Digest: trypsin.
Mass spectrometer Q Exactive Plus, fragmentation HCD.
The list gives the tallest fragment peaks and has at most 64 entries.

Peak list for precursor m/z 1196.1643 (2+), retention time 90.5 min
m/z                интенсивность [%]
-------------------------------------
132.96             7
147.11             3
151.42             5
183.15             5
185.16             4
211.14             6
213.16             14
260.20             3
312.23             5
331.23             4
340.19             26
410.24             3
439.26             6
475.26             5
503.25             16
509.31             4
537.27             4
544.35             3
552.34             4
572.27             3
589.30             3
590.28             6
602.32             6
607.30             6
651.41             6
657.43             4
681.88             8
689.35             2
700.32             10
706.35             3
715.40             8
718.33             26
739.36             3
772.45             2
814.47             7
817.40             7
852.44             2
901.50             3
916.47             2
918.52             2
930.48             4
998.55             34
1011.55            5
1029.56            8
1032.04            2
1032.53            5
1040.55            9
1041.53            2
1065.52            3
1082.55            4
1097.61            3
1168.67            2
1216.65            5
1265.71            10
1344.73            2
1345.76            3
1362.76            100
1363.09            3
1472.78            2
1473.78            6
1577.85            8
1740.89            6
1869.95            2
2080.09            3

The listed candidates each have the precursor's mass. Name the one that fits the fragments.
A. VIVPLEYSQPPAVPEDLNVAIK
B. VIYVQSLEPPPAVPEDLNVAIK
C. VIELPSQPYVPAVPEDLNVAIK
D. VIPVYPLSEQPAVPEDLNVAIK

A
Matched ions (b and y): 22 for A, 15 for B, 13 for C and 12 for D.

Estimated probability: 0.99
Annotation: 1362.76 [y13]; 998.55 [y9]; 718.33 [internal PLEYSQ]; 340.19 [internal PLE]; 503.25 [internal PLEY]; 213.16 [b2]; 1265.71 [y12]; 1040.55 [y19++]; 681.88 [y13++]; 1577.85 [y15]; 1029.56 [b9]; 814.47 [b7]; 439.26 [internal VPLE]; 651.41 [b6]; 211.14 [internal PL]; 1473.78 [b14-NH3]; 590.28 [internal PLEYS]; 312.23 [b3]; 183.15 [internal PL-CO]; 1011.55 [b9-H2O]; 657.43 [y6]; 331.23 [y3]; 185.16 [a2]; 901.50 [b8]; 1097.61 [y10]; 147.11 [y1]; 544.35 [y5]; 2080.09 [y19]; 260.20 [y2]; 1032.04 [y19-NH3++]; 1869.95 [y17]; 772.45 [y7]; 1168.67 [y11]